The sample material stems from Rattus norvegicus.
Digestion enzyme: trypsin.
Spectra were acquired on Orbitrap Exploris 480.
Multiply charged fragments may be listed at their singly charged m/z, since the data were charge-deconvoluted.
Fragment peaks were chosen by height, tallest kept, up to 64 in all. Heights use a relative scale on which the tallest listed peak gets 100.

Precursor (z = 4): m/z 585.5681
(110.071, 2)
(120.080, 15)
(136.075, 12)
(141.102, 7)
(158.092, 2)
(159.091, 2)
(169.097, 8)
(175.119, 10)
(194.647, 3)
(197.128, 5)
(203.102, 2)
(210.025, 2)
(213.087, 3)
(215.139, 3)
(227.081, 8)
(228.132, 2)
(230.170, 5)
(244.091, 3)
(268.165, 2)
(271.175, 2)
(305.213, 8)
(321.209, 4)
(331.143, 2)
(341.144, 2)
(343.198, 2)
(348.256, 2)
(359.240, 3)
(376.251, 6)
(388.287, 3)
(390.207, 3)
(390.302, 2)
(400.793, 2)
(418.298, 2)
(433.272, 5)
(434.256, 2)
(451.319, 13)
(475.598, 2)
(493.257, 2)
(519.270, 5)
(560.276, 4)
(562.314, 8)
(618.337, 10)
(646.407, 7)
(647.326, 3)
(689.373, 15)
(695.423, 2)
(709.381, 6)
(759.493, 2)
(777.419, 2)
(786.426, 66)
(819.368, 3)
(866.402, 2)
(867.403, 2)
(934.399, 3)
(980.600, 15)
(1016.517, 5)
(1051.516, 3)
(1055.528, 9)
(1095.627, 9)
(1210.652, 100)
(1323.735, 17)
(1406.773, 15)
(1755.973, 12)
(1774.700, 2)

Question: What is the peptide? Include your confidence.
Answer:
* (tmtpro)-AGDK(tmtpro)DDITEPAVC(cam)ALR (very strong, 99%)

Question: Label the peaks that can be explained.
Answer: 175.119 y1, 359.240 y3, 519.270 y4, 618.337 y5, 689.373 y6, 786.426 y7, 1016.517 y9, 376.251 b1, 433.272 b2, 980.600 b4, 1095.627 b5, 1210.652 b6, 1323.735 b7, 777.419 b9++, 158.092 y1-NH3, 271.175 y2-NH3, 1406.773 b8-H2O, 348.256 a1, 141.102 internal PA-CO, 169.097 internal PA, 197.128 internal IT-H2O, 215.139 internal IT, 268.165 internal PAV, 331.143 internal AVC(cam), 305.213 tag ion